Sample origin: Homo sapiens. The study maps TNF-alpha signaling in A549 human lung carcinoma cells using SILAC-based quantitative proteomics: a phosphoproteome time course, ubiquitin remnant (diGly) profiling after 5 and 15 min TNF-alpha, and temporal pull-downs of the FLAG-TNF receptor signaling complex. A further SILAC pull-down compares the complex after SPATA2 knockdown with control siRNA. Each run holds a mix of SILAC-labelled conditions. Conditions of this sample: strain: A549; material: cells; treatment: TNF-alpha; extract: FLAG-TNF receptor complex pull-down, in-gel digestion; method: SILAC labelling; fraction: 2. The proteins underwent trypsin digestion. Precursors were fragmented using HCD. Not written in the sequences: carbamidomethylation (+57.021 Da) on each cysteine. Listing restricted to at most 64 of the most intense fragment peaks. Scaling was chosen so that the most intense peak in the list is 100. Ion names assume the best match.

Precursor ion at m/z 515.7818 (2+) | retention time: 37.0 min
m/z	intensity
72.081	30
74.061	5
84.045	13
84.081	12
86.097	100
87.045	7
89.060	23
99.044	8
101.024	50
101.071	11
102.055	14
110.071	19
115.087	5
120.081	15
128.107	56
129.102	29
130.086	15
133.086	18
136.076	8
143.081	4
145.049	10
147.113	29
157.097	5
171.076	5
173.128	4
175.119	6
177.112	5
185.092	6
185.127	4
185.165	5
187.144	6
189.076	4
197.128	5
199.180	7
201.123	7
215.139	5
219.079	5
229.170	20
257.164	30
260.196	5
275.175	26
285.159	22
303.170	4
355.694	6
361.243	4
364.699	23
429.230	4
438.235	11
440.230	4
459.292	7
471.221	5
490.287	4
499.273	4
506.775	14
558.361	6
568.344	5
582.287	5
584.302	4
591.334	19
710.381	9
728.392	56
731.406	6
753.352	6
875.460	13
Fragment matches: 147.113 y1, 260.196 y2, 361.243 y3, 490.287 y4, 591.334 y5, 728.392 y6, 364.699 y6(2+), 875.460 y7, 438.235 y7(2+), 303.170 b2, 440.230 b3, 129.102 y1-H2O, 130.086 y1-NH3, 710.381 y6-H2O, 355.694 y6-H2O(2+), 429.230 y7-H2O(2+), 285.159 b2-H2O, 753.352 b6-H2O, 128.107 a1, 275.175 a2, 506.775 precursor-H2O(2+), 187.144 int(TL-CO), 197.128 int(TL-H2O), 215.139 int(TL), 74.061 T immonium, 84.045 E-H2O immonium, 84.081 K-NH3 immonium, 86.097 L/I immonium, 102.055 E immonium, 110.071 H immonium, 120.081 F immonium
Top hit: (+42.01)-LFHTETLK [secure]
Monoisotopic mass: 1029.5495 Da | Protein match: Rho guanine nucleotide exchange factor 10 (ARHGEF10, O15013) | Location: 1134-1141
Apparently also in the isolation window: SPSAQLM(+15.99)EQVAQLK (3+, m/z 515.94): 185.092 b2, 459.292 y4, 471.221 b5, 558.361 y5, 584.302 b6